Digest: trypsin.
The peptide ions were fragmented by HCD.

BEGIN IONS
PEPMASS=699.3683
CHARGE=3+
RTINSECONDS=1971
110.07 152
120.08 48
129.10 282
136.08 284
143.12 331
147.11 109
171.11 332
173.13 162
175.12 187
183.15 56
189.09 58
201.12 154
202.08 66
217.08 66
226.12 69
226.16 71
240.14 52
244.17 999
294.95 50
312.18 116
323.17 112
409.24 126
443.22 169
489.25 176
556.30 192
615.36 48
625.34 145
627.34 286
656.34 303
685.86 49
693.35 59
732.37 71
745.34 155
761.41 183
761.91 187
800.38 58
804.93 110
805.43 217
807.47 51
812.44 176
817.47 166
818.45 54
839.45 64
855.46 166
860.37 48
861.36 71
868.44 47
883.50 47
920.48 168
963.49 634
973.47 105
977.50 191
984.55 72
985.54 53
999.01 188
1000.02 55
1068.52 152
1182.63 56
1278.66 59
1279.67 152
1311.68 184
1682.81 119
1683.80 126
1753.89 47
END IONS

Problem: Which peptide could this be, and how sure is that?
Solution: VASETSPLPLKIDGAEEDPK (high)

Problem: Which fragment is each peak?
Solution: 129.10 is y1-H2O; 143.12 is a2; 147.11 is y1; 171.11 is b2; 189.09 is internal TS; 217.08 is internal SE; 226.16 is y2-H2O; 240.14 is b3-H2O; 244.17 is y2; 656.34 is y12++; 693.35 is p-H2O+++; 745.34 is y7; 761.41 is y14++; 761.91 is y14++ 13C; 804.93 is b16++; 855.46 is y16++; 860.37 is y8; 963.49 is y18++; 999.01 is y19++; 1311.68 is y12